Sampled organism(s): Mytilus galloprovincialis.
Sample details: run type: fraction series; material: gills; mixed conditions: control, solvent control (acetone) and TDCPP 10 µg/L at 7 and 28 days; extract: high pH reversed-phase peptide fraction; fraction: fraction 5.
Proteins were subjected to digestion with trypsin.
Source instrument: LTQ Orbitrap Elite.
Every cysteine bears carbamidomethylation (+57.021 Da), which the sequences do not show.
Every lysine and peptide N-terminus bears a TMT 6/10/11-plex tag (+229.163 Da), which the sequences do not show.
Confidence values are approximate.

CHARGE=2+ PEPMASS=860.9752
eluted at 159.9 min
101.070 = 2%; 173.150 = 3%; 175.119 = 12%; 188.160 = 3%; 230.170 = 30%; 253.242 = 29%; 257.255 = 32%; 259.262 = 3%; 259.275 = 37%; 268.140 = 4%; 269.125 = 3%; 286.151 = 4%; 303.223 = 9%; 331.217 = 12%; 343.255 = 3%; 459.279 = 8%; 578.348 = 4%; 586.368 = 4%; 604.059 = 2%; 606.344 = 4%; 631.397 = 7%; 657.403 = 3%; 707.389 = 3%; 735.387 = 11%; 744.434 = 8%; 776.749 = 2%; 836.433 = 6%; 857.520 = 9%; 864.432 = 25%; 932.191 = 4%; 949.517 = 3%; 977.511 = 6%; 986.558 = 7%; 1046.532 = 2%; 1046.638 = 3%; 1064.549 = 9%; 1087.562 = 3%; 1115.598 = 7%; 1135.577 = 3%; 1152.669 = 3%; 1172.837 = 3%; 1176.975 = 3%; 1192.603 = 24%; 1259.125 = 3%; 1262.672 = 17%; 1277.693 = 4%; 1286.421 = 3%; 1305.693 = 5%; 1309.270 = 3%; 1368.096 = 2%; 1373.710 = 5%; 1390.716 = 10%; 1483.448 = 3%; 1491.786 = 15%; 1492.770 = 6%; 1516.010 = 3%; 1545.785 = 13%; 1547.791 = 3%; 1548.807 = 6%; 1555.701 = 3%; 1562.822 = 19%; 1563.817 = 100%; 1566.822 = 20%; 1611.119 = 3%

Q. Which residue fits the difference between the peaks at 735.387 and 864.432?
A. Measured gap 129.045 versus residue mass 129.043: a match to glutamate (E).

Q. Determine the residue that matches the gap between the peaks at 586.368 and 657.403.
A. Taking the difference yields 71.035, in agreement with alanine (A), residue mass 71.037.

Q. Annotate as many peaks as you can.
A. {"175.119": "y1 +R", "586.368": "y5", "657.403": "y6 +A", "744.434": "y7 +S", "857.520": "y8 +L", "986.558": "y9 +E", "1115.598": "y10 +E", "1262.672": "y11 +F", "1390.716": "y12 +Q", "331.217": "b1 +T", "459.279": "b2 +Q", "606.344": "b3 +F", "735.387": "b4 +E", "864.432": "b5 +E", "977.511": "b6 +L", "1064.549": "b7 +S", "1135.577": "b8 +A", "1192.603": "b9 +G", "1305.693": "b10 +L", "286.151": "y2-NH3", "1373.710": "y12-NH3", "1046.532": "b7-H2O", "303.223": "a1", "578.348": "a3", "707.389": "a4", "836.433": "a5", "949.517": "a6", "1277.693": "a10", "101.070": "imm Q", "230.170": "cleaved tag"}

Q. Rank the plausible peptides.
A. TQFEELSAGLLQR - 99%

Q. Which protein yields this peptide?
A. Heat shock 70kDa protein 4 (MGAL_10B001456, A0A8B6HQH7), residues 305 to 317 (not unique: other genes encoding it, 1).

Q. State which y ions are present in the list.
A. y1, y5, y6, y7, y8, y9, y10, y11 and y12.